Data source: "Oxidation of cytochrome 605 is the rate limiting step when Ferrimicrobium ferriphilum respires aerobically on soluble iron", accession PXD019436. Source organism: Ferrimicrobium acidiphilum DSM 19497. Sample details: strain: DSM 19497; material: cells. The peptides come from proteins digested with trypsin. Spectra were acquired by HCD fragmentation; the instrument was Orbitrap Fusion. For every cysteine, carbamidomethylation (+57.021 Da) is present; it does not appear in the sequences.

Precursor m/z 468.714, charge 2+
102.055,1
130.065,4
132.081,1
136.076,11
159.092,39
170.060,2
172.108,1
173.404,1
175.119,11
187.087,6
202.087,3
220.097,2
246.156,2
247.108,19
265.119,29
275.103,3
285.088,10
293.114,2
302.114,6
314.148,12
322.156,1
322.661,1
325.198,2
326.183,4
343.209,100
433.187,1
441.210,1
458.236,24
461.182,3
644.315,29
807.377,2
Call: EYWDPAR
Confidence in the match: 0.99
Molecular formula: C43H57N11O13 | Monoisotopic mass: 935.4137 Da | Share of listed intensity explained: 84% | Bond coverage: 6 of 6 | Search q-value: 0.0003 | Protein: p-aminobenzoate N-oxygenase AurF (FEAC_14740, A0A0D8FUP8) | Taxon: Ferrimicrobium acidiphilum | Stretches of unproven order: none
Peaks accounted for:
ion	m/z
a1	102.055
imm. Y	136.076
imm. W	159.092
y1	175.119
y2	246.156
a2	265.119
b2-H2O	275.103
b2	293.114
internal WD	302.114
y5-NH3++	314.148
y5++	322.661
y3-H2O	325.198
y3-NH3	326.183
y3	343.209
y4-NH3	441.210
y4	458.236
b3-H2O	461.182
y5	644.315
y6	807.377